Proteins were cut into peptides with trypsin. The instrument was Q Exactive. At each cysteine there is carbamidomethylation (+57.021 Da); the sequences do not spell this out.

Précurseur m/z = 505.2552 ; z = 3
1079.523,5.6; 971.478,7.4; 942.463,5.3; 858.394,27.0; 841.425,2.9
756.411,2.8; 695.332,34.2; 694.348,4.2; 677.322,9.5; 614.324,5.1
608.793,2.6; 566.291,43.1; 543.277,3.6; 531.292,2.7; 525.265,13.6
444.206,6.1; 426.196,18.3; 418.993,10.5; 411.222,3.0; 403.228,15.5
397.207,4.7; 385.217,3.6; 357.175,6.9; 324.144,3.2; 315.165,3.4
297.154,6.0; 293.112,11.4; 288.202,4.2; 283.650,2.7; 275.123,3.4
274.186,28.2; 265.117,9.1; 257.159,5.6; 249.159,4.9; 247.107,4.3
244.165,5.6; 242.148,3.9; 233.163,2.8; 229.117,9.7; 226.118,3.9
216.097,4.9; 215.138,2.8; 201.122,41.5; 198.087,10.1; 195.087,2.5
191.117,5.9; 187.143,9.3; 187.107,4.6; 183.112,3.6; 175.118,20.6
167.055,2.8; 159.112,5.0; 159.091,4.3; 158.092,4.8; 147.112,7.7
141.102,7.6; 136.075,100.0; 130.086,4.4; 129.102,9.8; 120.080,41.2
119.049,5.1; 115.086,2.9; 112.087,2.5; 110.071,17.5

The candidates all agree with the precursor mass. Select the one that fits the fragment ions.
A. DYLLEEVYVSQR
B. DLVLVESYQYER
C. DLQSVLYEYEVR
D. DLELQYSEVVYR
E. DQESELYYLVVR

It is C, DLQSVLYEYEVR. b and y ions with a match: 1 for A, 3 for B, 12 for C, 2 for D and 2 for E.

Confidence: 99%
Marked peaks: R-NH3 immonium (112.087), Y immonium (136.075), y1-NH3 (158.092), int SV-CO (159.112), y1 (175.118), int SV (187.107), int QS-H2O (198.087), a2 (201.122), int QS (216.097), b2 (229.117), int LQ (242.148), y2-NH3 (257.159), int YE-CO (265.117), y2 (274.186), y4++ (283.650), int YE (293.112), int QSV-H2O (297.154), int QSV (315.165), b3 (357.175), y3-H2O (385.217), y3 (403.228), b4-H2O (426.196), b4 (444.206), b5-H2O (525.265), b5 (543.277), y4 (566.291), y5-H2O (677.322), y5 (695.332), y6 (858.394), y7 (971.478)